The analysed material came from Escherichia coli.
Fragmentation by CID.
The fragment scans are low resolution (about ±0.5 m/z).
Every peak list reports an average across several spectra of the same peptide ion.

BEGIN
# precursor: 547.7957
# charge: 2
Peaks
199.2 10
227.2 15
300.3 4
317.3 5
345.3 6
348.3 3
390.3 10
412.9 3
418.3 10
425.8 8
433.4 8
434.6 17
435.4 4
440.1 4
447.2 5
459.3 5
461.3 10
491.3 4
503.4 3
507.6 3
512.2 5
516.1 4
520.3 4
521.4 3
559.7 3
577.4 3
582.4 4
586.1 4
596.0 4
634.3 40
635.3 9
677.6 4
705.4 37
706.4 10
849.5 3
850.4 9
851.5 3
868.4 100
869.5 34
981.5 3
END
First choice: ILYASETAAR [near certain, 99%]
Elemental formula: C48H79N13O16; Theoretical neutral mass: 1093.5768 Da; Bond coverage: 7 of 9; Source protein: Lipophilic envelope-spanning tunnel protein B (letB, P76272); Organism: Escherichia coli; Stretches of unproven order: S5-E6, A9-R10
Explained peaks: 199.2 a2, 227.2 b2, 317.3 y3, 390.3 b3, 418.3 y4, 425.8 y8-18^2, 433.4 a4, 434.6 y8^2, 461.3 b4, 491.3 y9^2, 520.3 a5, 634.3 y6, 635.3 y6 M+1, 705.4 y7, 706.4 y7 M+1, 849.5 b8, 850.4 y8-18, 868.4 y8, 869.5 y8 M+1, 981.5 y9